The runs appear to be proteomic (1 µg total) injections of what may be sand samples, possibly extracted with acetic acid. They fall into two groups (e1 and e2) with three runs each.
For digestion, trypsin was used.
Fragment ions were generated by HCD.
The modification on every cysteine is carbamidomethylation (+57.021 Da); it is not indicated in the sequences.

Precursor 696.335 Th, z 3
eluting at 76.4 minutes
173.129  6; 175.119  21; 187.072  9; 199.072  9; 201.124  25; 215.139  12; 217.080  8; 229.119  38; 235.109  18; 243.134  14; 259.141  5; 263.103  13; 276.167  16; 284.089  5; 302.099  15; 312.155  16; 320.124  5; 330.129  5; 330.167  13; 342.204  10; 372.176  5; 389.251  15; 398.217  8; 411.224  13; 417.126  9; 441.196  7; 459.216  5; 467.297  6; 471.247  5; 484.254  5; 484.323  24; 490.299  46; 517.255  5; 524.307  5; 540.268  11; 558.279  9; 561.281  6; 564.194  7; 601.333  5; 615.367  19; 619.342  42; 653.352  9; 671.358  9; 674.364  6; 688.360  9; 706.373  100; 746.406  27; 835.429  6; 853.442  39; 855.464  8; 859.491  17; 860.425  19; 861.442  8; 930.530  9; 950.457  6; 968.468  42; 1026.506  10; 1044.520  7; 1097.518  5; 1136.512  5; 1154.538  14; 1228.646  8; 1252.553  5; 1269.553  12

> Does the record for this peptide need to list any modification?
Negative.

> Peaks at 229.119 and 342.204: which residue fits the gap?
A difference of 113.085 is observed; it matches leucine or isoleucine (L/I), residue mass 113.084.

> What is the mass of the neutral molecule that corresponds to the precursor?
M = (m/z − 1.00728) × 3 = 2085.983 Da.

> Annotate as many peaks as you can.
175.119	y1
276.167	y2
389.251	y3
490.299	y4
619.342	y5
706.373	y6
853.442	y7
968.468	y8
1097.518	y9
1154.538	y10
1269.553	y11
229.119	b2
342.204	b3
471.247	b4
558.279	b5
671.358	b6
259.141	y2-NH3
601.333	y5-H2O
688.360	y6-H2O
835.429	y7-H2O
950.457	y8-H2O
540.268	b5-H2O
653.352	b6-H2O
201.124	a2
187.072	internal GE
199.072	internal ES-H2O
215.139	internal TL
217.080	internal ES
235.109	internal FS
243.134	internal EI
263.103	internal FD
284.089	internal DGE-H2O
302.099	internal DGE
312.155	internal IES-H2O
320.124	internal FDG
330.167	internal IES
372.176	internal EIE
417.126	internal DGED

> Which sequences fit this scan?
VEIESLFDGEDFSETLTR, 0.99